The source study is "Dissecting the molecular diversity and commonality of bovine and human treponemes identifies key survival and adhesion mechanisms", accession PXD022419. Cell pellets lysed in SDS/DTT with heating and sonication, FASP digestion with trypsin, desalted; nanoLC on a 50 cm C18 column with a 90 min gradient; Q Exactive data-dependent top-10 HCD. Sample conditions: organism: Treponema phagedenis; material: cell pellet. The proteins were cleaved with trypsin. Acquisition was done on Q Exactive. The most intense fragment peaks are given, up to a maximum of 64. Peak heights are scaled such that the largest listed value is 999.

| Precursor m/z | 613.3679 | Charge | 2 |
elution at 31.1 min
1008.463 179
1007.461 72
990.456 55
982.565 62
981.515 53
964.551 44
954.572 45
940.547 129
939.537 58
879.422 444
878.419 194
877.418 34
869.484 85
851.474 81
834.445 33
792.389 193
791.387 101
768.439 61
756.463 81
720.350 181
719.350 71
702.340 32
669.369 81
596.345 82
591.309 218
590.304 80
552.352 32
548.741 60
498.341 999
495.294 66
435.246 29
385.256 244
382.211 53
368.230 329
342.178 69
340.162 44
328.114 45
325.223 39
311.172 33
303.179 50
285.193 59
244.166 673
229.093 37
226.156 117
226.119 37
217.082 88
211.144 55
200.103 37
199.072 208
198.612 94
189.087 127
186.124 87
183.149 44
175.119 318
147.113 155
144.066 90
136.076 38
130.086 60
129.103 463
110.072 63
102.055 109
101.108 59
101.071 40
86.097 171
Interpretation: KNNIAQVTIPK
Confidence: 0.99
Modifications: none | Chemical formula: C54H96N16O16 | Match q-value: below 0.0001 | Protein match: Leucine-rich repeat domain-containing protein (FUT82_03380, A0A0B7GWD2) | Measured neutral mass: 1224.721 Da
Explained peaks:
- y2, 244.166
- y1-H2O, 129.103
- Imm-L/I, 86.097
- y1, 147.113
- y2-H2O, 226.156
- b8, 869.484
- b6, 669.369
- b8-H2O, 851.474
- y7, 756.463
- int(NNI), 342.178
- b9, 982.565
- b7, 768.439
- y1-NH3, 130.086
- a1, 101.108
- a9, 954.572
- b3-NH3, 340.162
- b9-H2O, 964.551
- Imm-Q, 101.071
- b2-NH3, 226.119
- b8++, 435.246